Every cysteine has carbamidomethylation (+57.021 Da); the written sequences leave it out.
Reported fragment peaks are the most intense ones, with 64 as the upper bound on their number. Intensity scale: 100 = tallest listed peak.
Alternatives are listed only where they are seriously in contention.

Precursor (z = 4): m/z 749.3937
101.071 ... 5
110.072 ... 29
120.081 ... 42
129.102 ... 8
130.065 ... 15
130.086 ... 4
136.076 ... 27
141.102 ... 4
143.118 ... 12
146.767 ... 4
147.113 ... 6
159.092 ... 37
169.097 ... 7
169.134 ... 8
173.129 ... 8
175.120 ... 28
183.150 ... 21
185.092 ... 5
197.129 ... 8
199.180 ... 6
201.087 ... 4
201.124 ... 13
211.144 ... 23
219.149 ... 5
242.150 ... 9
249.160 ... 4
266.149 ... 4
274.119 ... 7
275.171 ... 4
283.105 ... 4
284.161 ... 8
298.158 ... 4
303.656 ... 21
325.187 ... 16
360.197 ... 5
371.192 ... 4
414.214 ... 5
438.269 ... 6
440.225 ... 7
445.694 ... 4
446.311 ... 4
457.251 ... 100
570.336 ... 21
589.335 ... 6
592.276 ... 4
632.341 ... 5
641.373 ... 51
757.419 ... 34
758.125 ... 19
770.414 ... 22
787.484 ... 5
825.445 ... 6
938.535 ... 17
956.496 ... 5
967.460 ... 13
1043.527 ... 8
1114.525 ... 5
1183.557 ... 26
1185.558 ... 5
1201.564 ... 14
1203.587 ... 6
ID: YIHPQQEAFSIQLISPVSWEAIPNAR
Match probability: 0.90
Modifications: none; Elemental formula: C138H208N36O39; Calculated monoisotopic mass: 2993.5399 Da; Explained intensity: 73%; Cleavages seen: 12 of 25; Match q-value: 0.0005; Protein match: Cleavage and polyadenylation specificity factor subunit 1 (CPSF1, Q10570); Protein's organism: Homo sapiens; Residues whose order the peaks leave open: Y1-H3, P4-A8, I11-V17, N24-A25
Assigned peaks:
101.071: Imm-Q
110.072: Imm-H
120.081: Imm-F
136.076: Imm-Y
159.092: Imm-W
169.134: internal PV-CO
173.129: internal SI-CO
175.120: y1
183.150: internal IP-CO
185.092: internal SP
197.129: internal PV
201.087: internal EA
201.124: internal SI
211.144: internal IP
242.150: internal IQ
249.160: a2
266.149: internal SPV-H2O
274.119: internal SW
284.161: internal SPV
325.187: internal IPN
360.197: y3
371.192: internal SPVS
414.214: b3
440.225: y4-NH3
457.251: y4
570.336: y5
592.276: b10-H2O++
641.373: y6
770.414: y7
956.496: y8
967.460: b8
1043.527: y9
1114.525: b9
1183.557: b10-H2O
1201.564: b10

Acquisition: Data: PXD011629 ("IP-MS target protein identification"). Sample details: material: SDS-PAGE gel band of immunoprecipitate; treatment: immunoprecipitation with monoclonal antibody; extract: antibody pull-down, in-gel digest. Peptides were produced with trypsin as the protease. The spectra were recorded with HCD fragmentation.